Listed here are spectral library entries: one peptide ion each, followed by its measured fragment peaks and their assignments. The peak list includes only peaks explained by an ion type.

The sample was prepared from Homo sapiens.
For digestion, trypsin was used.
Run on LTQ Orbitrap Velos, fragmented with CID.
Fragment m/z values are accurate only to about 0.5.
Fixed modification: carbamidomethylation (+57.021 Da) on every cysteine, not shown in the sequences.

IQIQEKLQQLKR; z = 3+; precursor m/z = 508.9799
225.04 3 b2-NH3
242.07 9 b2
457.36 2 y7²⁺
471.38 2 y11³⁺
521.97 4 y8²⁺
577.15 13 y9-H2O²⁺ or y9-NH3²⁺
585.99 12 y9²⁺
642.55 100 y10²⁺
706.54 13 y11²⁺
Conf.: very high